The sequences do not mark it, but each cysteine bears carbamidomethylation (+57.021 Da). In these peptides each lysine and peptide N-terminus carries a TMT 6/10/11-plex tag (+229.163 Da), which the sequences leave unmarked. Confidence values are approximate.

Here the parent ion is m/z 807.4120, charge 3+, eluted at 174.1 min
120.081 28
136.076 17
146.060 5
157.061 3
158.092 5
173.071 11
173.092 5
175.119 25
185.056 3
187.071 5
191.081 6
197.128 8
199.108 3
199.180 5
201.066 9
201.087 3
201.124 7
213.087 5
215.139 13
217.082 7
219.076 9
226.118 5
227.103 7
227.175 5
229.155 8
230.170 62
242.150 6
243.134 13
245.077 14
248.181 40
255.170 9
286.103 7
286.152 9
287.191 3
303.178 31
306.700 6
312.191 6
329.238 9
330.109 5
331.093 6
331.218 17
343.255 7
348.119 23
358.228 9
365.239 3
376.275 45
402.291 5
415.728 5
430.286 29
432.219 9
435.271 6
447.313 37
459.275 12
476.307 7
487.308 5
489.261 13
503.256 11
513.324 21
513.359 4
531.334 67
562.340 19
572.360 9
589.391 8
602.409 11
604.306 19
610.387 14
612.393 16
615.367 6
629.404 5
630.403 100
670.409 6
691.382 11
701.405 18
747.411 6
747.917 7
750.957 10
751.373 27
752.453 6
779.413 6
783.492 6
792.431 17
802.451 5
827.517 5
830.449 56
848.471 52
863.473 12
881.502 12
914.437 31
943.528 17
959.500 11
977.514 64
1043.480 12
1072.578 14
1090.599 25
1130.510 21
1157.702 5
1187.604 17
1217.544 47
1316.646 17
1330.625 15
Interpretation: TVTVW(diox)ELISSEYFTAEQR
Confidence: 90%
Theoretical neutral mass: 2419.2110 Da | Share of listed intensity explained: 58% | Bonds covered: 17 of 17 | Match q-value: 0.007 | From protein: Plectin (PLEC, Q15149) | Location: 3387-3404 | Order not fixed by the main ion series: none
Peak labels: 175.119 is y1, 303.178 is y2, 432.219 is y3, 503.256 is y4, 604.306 is y5, 751.373 is y6, 914.437 is y7, 1043.480 is y8, 1130.510 is y9, 1217.544 is y10, 1330.625 is y11, 331.218 is b1, 430.286 is b2, 531.334 is b3, 630.403 is b4, 848.471 is b5, 977.514 is b6, 1090.599 is b7, 158.092 is y1-NH3, 286.152 is y2-NH3, 513.324 is b3-H2O, 612.393 is b4-H2O, 959.500 is b6-H2O, 1072.578 is b7-H2O, 402.291 is a2, 602.409 is a4, 173.092 is TA internal, 199.180 is LI-CO internal, 201.087 is AE internal, 201.124 is VT internal, 215.139 is EL-CO internal, 217.082 is SE internal, 227.175 is LI internal, 243.134 is EL internal, 330.109 is W(diox)E-H2O internal, 348.119 is W(diox)E internal, 120.081 is immonium F, 136.076 is immonium Y, 230.170 is intact tag

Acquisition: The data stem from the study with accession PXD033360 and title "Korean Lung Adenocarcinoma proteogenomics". The biological source of the sample is Homo sapiens. Recorded for this sample: material: lung tissue; clinical group: never-smoker lung adenocarcinoma without EGFR or ALK alteration; extract: tryptic peptides, high-pH reversed-phase fraction, global proteome; fraction: 1. The digesting enzyme was trypsin. Fragmentation was carried out by HCD, with Q Exactive as the instrument.